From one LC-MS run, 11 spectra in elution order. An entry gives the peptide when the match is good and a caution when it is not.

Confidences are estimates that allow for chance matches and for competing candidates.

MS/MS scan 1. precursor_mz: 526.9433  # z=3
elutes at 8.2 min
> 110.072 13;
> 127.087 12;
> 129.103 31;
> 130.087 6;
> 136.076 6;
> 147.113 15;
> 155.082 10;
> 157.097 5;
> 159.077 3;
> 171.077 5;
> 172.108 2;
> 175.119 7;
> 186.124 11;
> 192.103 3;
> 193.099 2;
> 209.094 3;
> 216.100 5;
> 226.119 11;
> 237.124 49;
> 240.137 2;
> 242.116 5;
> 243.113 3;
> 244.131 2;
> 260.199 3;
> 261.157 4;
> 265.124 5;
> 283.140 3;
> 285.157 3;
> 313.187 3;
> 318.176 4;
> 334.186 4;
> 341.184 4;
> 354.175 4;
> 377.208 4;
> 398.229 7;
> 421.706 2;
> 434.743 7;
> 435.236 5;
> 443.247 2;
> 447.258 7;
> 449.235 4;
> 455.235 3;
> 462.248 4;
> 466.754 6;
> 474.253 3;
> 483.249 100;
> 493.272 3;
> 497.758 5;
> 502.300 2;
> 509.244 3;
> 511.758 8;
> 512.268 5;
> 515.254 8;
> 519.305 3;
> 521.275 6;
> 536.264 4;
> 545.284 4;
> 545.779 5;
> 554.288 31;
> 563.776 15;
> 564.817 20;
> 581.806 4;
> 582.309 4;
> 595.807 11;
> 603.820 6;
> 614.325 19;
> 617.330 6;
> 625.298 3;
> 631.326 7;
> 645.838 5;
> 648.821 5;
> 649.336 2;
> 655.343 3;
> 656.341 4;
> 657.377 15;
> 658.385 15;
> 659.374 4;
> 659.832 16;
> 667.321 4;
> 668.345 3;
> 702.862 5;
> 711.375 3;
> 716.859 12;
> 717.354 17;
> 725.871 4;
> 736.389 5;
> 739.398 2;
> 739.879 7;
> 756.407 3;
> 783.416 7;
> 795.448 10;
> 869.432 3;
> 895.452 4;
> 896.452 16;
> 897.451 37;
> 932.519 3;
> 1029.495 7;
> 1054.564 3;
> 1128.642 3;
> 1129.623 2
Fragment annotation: y1+ +R 175.12; y8++ 462.25; y10++ +PS 554.29; y11++ +V 603.82; y13++ +SQ 711.38; y14++ +G 739.88; b2+ +VG 157.10; b3+ +S 244.13; b7+ 655.34; y10-H2O++ 545.28; y10-NH3++ 545.78; y13-NH3++ 702.86; b3-H2O+ 226.12; b4-H2O+ 354.18; a2+ 129.10; immonium H 110.07; b7+ isotope 656.34
Peptide call: VGSQVPSGTAEHRPR selected as M+1 [leaning, 75%]

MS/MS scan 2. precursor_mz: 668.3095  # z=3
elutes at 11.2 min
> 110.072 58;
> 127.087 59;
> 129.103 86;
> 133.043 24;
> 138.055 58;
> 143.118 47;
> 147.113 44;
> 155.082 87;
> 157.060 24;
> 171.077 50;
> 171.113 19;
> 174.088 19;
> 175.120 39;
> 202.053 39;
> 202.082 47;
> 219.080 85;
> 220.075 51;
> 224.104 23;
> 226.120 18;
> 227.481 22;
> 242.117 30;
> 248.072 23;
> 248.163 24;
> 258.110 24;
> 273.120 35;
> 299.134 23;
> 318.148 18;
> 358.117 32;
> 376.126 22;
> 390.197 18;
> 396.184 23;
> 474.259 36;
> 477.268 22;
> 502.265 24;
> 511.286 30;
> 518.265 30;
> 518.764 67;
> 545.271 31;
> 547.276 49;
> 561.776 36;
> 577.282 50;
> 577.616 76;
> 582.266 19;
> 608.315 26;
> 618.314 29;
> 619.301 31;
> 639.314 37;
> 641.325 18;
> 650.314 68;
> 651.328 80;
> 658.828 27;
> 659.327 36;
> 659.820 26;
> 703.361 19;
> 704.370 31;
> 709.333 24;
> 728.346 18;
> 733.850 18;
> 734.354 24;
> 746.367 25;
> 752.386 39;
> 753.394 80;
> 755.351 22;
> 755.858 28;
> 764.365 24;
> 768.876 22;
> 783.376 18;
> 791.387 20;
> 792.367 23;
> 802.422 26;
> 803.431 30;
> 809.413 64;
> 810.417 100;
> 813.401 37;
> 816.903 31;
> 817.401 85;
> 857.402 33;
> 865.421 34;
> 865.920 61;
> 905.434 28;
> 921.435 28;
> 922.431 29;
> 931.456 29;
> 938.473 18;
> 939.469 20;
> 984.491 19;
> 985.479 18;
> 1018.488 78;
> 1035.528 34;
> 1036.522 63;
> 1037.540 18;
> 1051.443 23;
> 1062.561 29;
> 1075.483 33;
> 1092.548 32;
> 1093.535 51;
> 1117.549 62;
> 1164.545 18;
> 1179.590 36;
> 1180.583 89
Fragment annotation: y1+ +K 147.11; y2+ +T 248.16; y5+ +ASA 477.27; y8+ +QAD 791.39; y9+ +N 905.43; y15++ 813.40; b2+ +C[Carbamidomethyl]S 248.07; b3+ +Q 376.13; y1-H2O+ 129.10; y14-NH3++ 755.35; b3-H2O+ 358.12; a1+ 133.04; a2+ 220.08; immonium H 110.07; y14-NH3++ isotope 755.86
Peptide call: C[Carbamidomethyl]SQVQQDHLNQADASATK selected as M+2 [leaning, 75%]

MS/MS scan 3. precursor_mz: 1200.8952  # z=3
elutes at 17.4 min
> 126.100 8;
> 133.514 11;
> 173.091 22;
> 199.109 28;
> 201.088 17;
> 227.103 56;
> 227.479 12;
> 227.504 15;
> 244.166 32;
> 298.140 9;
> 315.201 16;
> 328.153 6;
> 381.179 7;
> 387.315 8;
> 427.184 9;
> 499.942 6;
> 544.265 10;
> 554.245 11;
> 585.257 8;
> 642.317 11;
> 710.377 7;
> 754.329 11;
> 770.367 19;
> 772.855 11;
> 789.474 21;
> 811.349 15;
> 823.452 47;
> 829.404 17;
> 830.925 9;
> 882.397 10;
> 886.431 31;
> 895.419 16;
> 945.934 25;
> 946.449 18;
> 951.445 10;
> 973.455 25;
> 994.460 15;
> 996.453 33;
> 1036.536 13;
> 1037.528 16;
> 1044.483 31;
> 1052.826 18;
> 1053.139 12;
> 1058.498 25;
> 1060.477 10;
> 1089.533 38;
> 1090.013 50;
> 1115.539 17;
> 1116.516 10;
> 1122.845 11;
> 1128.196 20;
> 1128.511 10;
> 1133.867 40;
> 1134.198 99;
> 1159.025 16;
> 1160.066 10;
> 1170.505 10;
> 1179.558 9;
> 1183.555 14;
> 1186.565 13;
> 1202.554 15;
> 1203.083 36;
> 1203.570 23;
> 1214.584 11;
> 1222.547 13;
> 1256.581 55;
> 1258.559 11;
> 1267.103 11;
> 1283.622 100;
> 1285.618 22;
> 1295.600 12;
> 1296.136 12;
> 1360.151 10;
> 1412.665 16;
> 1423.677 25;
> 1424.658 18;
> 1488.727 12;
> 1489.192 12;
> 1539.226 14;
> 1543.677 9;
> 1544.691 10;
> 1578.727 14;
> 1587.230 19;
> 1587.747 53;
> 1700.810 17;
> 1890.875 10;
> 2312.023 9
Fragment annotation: y2+ +PK 244.17; y3+ +A 315.20; y6+ +GGD 544.27; y9+ +PST 829.40; y10+ +G 886.43; y11+ +S 973.46; y12+ +A 1044.48; y13+ +A 1115.54; y14+ +A 1186.57; y15+ +P 1283.62; y15++ 642.32; y16+ +E 1412.67; y23++ 1089.53; y25++ +PE 1202.55; y30++ 1423.68; y33++ +PTE 1587.23; y35+++ +PE 1133.87; b2+ +AE 201.09; b3+ +P 298.14; b4+ +E 427.18; b7+ +PTE 754.33; b8+ +G 811.35; b9+ +A 882.40; b22++ 1159.03; y33-NH3++ 1578.73; a2+ 173.09; internal EPT 328.15; internal PEPTE 554.25; y35+++ isotope 1134.20
Peptide call: AEPEPTEGAEGKPEPPKDAEQEPAAASGPSTGGDAPK selected as M+1 [leaning, 75%] or AEPEPTEGAEGKPEPPKDAEQ[Deamidated]EPAAASGPSTGGDAPK [doubtful, 10%]

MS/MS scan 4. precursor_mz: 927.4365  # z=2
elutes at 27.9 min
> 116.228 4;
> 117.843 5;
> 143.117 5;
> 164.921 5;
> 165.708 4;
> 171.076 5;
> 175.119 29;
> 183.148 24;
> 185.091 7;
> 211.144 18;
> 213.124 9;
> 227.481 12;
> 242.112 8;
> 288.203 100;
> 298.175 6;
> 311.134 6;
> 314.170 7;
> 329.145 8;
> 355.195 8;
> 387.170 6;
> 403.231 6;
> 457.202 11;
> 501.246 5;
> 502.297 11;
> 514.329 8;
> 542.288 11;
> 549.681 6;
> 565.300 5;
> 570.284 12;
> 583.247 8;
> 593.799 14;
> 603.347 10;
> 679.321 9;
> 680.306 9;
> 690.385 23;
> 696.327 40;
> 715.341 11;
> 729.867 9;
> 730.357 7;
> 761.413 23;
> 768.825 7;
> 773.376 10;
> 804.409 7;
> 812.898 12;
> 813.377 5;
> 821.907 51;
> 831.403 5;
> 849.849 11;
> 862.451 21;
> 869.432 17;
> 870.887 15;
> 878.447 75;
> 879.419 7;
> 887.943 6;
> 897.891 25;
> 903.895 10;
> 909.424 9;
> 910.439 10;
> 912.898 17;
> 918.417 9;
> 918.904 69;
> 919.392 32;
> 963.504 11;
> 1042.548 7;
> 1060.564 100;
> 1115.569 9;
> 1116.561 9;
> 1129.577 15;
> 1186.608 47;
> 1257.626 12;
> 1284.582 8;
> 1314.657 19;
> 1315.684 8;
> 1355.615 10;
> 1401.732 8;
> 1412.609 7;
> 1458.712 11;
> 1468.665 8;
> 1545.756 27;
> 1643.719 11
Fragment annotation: y1+ +R 175.12; y2+ +I 288.20; y3+ +D 403.23; y4+ +V 502.30; y5+ +T 603.35; y6+ +S 690.39; y7+ +A 761.41; y8+ +T 862.45; y9+ +T 963.50; y10+ +P 1060.56; y12+ +GS[Phospho] 1284.58; y13+ +A 1355.62; y17+ 1643.72; y18++ +P 870.89; b2+ +LP 211.14; b3+ +S 298.18; b4+ +G 355.20; b7+ +SGA 570.28; y10-H2O+ 1042.55; y11-H3PO4+ 1129.58; y11-H3PO4++ 565.30; y12-H3PO4+ 1186.61; y12-H3PO4++ 593.80; y13-H3PO4+ 1257.63; y14-H3PO4+ 1314.66; y16-H3PO4+ 1458.71; y16-H3PO4++ 729.87; y17-H3PO4+ 1545.76; y17-H3PO4++ 773.38; y17-H2O++ 813.38; y18-H3PO4++ 821.91; b9-H3PO4+ 696.33; b17-H3PO4+ 1468.67; a2+ 183.15; a7+ 542.29; p-H3PO4++ 878.45; p-H2O++ 918.42; internal PS 185.09; internal PSG 242.11; internal PSGS 329.15; internal PSGSGA 457.20
Peptide call: LPSGSGAGS[Phospho]PTTASTVDIR [confident, 99%]
Mass error: +0.9 ppm | Share of listed intensity explained: 67%

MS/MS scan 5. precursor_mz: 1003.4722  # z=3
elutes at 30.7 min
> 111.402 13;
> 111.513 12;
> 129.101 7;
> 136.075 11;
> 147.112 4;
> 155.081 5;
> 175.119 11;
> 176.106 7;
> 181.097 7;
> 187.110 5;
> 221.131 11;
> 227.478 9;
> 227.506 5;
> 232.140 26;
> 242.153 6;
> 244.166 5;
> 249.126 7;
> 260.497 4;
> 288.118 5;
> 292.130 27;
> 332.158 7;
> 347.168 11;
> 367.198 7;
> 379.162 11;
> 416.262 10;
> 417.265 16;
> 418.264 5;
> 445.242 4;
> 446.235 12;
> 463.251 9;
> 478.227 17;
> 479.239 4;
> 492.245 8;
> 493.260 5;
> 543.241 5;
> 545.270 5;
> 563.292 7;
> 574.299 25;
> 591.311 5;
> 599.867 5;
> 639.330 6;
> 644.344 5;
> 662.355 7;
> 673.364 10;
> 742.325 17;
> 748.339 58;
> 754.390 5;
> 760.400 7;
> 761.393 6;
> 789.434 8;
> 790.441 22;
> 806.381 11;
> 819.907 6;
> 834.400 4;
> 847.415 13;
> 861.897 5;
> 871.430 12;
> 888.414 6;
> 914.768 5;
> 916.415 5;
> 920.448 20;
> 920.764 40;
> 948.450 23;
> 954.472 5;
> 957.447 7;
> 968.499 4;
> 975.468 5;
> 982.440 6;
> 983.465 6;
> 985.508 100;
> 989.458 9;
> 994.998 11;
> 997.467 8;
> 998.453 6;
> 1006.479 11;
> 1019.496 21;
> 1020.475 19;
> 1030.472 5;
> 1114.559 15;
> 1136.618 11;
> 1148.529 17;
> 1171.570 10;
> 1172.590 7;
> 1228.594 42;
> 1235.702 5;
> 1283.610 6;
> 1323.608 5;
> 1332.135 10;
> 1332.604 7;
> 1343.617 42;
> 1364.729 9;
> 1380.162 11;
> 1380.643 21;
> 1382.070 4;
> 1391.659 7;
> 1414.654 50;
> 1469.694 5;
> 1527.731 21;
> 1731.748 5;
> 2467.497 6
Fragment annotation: y1+ +R 175.12; y2+ +G 232.14; y7+ 748.34; y8+ +V 847.42; y9+ +T 948.45; y10+ +A 1019.50; y11+ +E 1148.53; y13+ +DK 1391.66; y15++ +EF 834.40; y24++ 1380.16; b2+ +FT 249.13; b12+ 1469.69; b14+ +FD 1731.75; b17++ +KEA 1030.47; b11-NH3+ 1323.61; a2+ 221.13; p-NH3+++ 997.47
Peptide call: FTPPPRPQQC[Carbamidomethyl]MEFDKEATVPC[Carbamidomethyl]SATGR selected as M+1 [fairly confident, 90%]
Share of listed intensity explained: 20%

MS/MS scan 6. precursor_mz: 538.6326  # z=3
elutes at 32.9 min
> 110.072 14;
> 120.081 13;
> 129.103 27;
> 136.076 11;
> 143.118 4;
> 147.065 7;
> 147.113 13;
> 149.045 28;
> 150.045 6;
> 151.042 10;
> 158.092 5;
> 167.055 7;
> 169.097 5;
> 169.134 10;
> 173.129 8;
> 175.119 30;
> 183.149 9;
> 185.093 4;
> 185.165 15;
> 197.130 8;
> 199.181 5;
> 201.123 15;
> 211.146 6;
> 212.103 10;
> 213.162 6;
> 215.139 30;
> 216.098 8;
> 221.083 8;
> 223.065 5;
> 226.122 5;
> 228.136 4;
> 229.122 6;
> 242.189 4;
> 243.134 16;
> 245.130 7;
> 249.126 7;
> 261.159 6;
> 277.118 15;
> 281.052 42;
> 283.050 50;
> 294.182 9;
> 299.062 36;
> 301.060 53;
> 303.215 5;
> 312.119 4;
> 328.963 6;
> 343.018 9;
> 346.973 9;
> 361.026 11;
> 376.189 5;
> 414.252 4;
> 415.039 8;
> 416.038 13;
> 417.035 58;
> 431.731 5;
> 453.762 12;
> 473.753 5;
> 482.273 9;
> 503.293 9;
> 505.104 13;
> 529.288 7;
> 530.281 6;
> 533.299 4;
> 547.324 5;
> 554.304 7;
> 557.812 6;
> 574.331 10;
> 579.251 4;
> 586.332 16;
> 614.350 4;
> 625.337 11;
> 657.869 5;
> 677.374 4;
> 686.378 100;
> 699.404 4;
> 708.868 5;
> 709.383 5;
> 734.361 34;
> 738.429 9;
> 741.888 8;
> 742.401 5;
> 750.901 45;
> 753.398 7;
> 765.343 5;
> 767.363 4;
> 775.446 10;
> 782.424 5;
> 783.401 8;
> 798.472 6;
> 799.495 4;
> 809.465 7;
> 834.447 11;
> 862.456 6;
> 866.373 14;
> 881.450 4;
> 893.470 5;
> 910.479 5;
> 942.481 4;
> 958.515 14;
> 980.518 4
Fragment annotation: y1+ +R 175.12; y5+ 503.29; y6+ +A 574.33; y10+ 958.52; y11++ +R 557.81; y12++ +I 614.35; y13++ +S 657.87; y14++ +G 686.38; y15++ +E 750.90; b2+ +LE 243.13; y1-NH3+ 158.09; y14-H2O++ 677.37; y15-H2O++ 741.89; a2+ 215.14; internal VAG 228.14
Peptide call: LEGSIRPGMVAGLASR [leaning, 75%]

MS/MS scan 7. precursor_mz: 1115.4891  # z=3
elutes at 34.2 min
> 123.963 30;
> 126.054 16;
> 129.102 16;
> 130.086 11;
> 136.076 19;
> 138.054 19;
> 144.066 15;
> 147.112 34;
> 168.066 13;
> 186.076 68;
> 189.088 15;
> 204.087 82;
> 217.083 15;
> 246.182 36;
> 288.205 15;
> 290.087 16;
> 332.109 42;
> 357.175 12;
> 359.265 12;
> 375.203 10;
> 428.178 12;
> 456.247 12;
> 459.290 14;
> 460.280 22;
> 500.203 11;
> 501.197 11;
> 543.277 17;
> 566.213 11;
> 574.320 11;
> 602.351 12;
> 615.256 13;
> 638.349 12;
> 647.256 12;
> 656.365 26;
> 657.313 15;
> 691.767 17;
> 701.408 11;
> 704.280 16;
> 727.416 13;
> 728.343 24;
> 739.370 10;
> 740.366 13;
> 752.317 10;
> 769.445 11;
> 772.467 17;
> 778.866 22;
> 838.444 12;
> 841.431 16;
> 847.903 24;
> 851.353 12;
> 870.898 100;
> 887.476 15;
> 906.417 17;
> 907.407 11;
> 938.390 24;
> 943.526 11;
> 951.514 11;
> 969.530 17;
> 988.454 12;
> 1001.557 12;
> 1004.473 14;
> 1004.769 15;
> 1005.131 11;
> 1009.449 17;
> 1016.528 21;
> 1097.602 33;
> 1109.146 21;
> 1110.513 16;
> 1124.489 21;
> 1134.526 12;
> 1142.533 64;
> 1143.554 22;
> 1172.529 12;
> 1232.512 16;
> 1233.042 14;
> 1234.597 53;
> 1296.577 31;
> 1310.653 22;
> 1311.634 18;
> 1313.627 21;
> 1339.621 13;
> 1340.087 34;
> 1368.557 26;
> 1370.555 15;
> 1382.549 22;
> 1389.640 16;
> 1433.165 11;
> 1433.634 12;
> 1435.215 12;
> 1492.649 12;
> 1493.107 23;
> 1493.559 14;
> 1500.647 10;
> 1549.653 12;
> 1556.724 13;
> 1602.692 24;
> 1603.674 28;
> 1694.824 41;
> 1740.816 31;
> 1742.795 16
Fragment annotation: y1+ +K 147.11; y2+ +V 246.18; y3+ +L 359.27; y5+ +NE 602.35; y6+ +V 701.41; y7+ +A 772.47; y8+ +D 887.48; y9+ +E 1016.53; y11+ +C[Carbamidomethyl]H 1313.63; y11++ 657.31; y14+ +GGE 1556.72; y14++ 778.87; y16+ +PS 1740.82; y16++ 870.90; y17++ +A 906.42; b2+ +SE 217.08; b3+ +D 332.11; b5+ +FS 566.21; b7+ +VS 752.32; b9+ +KE 1009.45; b10+ +D 1124.49; b12+ +ED 1368.56; y1-H2O+ 129.10; y1-NH3+ 130.09; y11-NH3+ 1296.58; b6-H2O+ 647.26; a2+ 189.09; p-NH3+++ 1109.15; internal NEL 357.18; internal PSGGE 428.18; internal VNEL 456.25; immonium Y 136.08
Peptide call: SEDFSVSKEDEDYAPSGGEC[Carbamidomethyl]HEDAVNELVK selected as M+2 [confident, 99%]
Share of listed intensity explained: 34%

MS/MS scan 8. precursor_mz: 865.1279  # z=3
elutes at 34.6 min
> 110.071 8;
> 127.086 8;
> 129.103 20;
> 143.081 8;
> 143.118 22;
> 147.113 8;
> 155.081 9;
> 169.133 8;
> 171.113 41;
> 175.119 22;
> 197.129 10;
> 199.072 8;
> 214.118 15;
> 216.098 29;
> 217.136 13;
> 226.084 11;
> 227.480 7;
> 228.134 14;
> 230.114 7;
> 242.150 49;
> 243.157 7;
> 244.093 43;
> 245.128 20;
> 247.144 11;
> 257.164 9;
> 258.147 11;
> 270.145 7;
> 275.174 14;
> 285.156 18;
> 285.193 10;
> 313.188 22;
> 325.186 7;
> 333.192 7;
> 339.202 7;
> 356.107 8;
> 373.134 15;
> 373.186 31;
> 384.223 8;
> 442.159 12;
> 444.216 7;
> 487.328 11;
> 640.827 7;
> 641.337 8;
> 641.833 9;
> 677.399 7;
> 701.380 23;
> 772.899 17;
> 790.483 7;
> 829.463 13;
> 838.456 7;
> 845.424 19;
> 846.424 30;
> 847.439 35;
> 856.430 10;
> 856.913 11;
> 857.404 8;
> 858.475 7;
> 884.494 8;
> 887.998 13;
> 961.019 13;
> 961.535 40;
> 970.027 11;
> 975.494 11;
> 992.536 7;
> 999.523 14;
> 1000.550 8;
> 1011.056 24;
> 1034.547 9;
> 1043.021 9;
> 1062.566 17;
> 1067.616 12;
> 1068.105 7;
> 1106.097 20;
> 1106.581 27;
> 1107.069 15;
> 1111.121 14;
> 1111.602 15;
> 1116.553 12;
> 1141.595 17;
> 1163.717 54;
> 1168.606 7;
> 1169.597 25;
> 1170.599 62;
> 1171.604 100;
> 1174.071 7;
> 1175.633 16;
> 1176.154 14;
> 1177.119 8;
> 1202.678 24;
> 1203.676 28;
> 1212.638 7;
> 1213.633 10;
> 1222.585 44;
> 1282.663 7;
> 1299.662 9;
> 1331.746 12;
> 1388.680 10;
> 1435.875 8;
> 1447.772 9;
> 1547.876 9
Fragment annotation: y1+ +K 147.11; y6+ 701.38; y7+ +K 829.46; y8+ +Y 992.54; y10+ +PI 1202.68; y14++ 838.46; y15++ +V 888.00; y16++ +F 961.54; y17++ +V 1011.06; y19++ +SL 1111.12; y20++ +E 1175.63; b2+ +NE 244.09; b3+ +E 373.13; y1-H2O+ 129.10; b2-H2O+ 226.08; b3-NH3+ 356.11; b4-H2O+ 442.16; a2+ 216.10; y10+ isotope 1203.68
Peptide call: NEESLVFVQ[Deamidated]TDKPIYKPEQTVK [leaning, 80%]

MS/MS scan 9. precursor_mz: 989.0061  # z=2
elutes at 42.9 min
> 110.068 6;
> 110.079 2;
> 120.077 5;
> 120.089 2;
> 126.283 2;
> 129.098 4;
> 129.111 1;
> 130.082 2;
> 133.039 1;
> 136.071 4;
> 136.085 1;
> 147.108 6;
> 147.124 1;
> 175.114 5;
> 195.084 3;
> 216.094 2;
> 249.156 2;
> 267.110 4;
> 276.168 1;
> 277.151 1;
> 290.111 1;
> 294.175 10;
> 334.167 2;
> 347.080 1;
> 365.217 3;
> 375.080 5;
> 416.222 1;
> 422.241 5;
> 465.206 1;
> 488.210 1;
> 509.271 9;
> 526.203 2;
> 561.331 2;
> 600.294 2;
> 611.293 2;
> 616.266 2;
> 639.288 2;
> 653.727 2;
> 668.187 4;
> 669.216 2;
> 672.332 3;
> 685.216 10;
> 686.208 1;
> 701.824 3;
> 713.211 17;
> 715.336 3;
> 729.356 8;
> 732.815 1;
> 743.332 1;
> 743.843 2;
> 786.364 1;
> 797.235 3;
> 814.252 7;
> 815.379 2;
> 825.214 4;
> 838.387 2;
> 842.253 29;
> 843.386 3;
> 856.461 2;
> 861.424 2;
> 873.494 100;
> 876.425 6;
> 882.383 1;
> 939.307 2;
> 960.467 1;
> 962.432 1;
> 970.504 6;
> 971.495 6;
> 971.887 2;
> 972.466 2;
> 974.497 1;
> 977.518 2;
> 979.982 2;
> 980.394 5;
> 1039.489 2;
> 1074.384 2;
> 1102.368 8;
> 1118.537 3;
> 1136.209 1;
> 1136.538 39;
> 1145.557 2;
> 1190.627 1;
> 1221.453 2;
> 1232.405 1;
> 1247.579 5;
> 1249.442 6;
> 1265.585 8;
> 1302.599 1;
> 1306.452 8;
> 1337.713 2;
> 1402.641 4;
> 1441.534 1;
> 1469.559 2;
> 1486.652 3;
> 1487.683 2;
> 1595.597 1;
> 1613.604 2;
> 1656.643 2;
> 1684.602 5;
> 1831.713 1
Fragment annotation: y10+ 977.52; y12+ +NV 1190.63; y13+ +F 1337.71; b4+ 526.20; b5+ +L 639.29; b6+ +F 786.36; b7-H2O+ 882.38; a5+ 611.29; p-NH3++ 979.98; immonium H 110.07
Peptide call: IC[Carbamidomethyl]DHLFNVSSSSALNLAK selected as M+1 [doubtful, 35%]

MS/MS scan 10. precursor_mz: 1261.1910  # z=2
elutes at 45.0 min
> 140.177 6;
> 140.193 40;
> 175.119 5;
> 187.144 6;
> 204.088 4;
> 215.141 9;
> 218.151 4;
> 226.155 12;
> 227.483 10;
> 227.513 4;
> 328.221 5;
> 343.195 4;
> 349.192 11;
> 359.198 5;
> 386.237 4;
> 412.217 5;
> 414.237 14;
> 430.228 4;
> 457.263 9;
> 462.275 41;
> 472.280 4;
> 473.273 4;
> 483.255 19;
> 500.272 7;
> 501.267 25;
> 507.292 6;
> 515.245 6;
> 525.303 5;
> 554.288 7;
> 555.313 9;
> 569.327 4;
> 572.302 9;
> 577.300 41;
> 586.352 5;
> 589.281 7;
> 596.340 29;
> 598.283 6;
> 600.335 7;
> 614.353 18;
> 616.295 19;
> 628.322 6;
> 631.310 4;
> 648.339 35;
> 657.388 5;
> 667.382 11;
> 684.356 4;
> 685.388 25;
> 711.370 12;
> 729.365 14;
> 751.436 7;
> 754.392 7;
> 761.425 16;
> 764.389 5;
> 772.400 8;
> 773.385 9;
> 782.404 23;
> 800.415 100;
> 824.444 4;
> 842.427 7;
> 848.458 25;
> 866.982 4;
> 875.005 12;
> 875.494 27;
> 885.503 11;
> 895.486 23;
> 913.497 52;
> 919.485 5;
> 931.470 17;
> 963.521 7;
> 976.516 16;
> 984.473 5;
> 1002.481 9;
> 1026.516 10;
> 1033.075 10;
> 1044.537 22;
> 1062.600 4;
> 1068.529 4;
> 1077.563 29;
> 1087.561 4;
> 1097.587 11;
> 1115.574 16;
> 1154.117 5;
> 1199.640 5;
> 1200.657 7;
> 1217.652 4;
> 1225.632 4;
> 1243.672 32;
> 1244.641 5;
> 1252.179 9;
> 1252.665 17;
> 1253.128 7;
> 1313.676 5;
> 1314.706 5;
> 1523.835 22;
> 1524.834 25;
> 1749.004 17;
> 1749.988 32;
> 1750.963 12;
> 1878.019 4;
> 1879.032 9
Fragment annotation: y1+ +R 175.12; y3+ +SP 359.20; y4+ +I 472.28; y5+ +Q 600.34; y8+ +YTV 963.52; y9+ +V 1062.60; y10+ +H 1199.64; y11+ +N 1313.68; y13+ +PI 1523.84; y15+ +PK 1749.00; y15++ 875.01; y16+ +E 1878.02; b2+ +TI 215.14; b3+ +L 328.22; b4+ +E 457.26; b6+ +WE 772.40; y11-H2O++ 648.34; b6-H2O+ 754.39; b9-NH3+ 1077.56; a2+ 187.14; p-NH3++ 1252.18; y13+ isotope 1524.83; y16+ isotope 1879.03
Peptide call: TILEWEPKPINHVYTVQISPR selected as M+1 [confident, 99%]
Share of listed intensity explained: 19%

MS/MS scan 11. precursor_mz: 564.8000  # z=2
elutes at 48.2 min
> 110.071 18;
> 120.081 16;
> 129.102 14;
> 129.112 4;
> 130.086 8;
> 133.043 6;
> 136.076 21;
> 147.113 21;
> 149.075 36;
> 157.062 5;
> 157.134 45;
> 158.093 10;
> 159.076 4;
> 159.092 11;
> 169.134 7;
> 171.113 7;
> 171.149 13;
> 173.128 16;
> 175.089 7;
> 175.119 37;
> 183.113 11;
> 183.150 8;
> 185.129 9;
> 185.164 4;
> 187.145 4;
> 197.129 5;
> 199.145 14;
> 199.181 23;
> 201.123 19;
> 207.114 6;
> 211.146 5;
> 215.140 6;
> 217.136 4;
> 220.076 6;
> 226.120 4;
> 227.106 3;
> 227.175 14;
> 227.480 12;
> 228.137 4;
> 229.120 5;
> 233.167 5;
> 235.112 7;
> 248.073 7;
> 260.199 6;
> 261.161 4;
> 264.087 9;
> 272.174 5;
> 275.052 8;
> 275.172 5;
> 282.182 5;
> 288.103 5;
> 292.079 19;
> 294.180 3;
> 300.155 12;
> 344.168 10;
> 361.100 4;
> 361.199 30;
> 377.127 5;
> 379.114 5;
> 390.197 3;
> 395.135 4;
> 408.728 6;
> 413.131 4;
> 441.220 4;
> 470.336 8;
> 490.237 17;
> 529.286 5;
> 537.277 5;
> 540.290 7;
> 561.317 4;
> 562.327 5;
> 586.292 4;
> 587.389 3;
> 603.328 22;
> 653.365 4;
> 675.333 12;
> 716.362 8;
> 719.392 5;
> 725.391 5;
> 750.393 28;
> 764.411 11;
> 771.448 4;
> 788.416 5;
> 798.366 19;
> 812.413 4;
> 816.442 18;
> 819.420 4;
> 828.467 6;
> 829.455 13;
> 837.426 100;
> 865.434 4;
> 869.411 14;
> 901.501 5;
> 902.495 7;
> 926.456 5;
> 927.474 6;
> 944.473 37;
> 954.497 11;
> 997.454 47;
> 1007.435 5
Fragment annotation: y1+ +K 147.11; y2+ +I 260.20; y6+ 716.36; y7+ +L 829.46; y8+ +D 944.47; y9++ +I 529.29; b2+ +AI 185.13; b3+ +D 300.16; b7+ 798.37; b8+ +A 869.41; y1-H2O+ 129.10; y1-NH3+ 130.09; y7-NH3+ 812.41; y8-H2O+ 926.46; a2+ 157.13; immonium F 120.08
Peptide call: AIDLFTDAIK plus a sodium ion in place of a proton (+21.982 Da), site not determined [fairly confident, 90%]

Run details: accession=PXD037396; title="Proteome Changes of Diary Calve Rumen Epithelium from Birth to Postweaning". The origin of the sample is Bos taurus. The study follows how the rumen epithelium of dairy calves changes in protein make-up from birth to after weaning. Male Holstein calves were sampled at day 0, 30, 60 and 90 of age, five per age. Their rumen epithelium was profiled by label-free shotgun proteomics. The enzyme used for digestion was trypsin. For these measurements the instrument was Q Exactive HF and fragmentation was done by HCD.